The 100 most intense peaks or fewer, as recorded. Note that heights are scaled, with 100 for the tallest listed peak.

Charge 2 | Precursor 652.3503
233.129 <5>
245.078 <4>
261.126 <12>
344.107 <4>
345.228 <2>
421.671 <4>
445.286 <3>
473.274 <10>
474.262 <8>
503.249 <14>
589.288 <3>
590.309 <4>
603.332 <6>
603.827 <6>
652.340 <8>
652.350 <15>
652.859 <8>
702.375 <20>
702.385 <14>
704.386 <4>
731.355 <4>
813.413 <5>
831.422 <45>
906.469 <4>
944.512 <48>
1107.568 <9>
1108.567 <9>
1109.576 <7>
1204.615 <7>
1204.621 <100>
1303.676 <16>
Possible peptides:
- VPYIELDEAVR, 99%
Elemental formula: C59H94N14O19 | Theoretical neutral mass: 1302.6820 Da | Cleavages seen: 8 of 10 | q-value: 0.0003
Fragment assignments: 245.078 = internal-DE, 345.228 = y3, 473.274 = b4, 474.262 = y4, 503.249 = internal-PYIE, 589.288 = y5, 652.350 = p^2, 702.375 = y6, 813.413 = y7-H2O, 831.422 = y7, 944.512 = y8, 1107.568 = y9, 1108.567 = y9+i, 1109.576 = y9+2i, 1204.621 = y10

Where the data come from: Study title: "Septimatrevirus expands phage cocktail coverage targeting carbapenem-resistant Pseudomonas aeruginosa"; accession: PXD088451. Cleaved with trypsin. Measurements were performed with timsTOF HT as the instrument.